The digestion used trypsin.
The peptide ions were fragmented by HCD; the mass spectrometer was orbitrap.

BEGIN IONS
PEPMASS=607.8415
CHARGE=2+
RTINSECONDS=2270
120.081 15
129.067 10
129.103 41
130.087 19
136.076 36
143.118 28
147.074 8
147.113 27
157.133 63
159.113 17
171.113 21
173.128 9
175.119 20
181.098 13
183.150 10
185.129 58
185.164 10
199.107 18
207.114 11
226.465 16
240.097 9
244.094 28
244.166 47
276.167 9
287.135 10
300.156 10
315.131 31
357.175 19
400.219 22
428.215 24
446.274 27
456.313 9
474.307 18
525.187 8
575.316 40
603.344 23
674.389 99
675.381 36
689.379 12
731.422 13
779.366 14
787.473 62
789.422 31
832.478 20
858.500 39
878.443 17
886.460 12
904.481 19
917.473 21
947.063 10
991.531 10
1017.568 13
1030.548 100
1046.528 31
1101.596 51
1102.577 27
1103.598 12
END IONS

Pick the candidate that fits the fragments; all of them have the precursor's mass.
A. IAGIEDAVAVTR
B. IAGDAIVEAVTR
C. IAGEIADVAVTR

The answer is B. b and y ions matched to peaks: 6 for A, 12 for B and 6 for C.

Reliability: very high, 99%
Fragment assignments: 129.067 int. AG, 157.133 a2, 175.119 y1, 185.129 b2, 244.094 int. AGD, 276.167 y2, 315.131 int. AGDA, 357.175 b4, 400.219 a5, 428.215 b5, 446.274 y4, 575.316 y5, 674.389 y6, 787.473 y7, 858.500 y8, 1030.548 y10, 1101.596 y11
Likely interfering peptide: AVEQWESLVR (2+), giving 171.113 b2, 300.156 b3, 474.307 y4, 603.344 y5, 789.422 y6, 1046.528 y8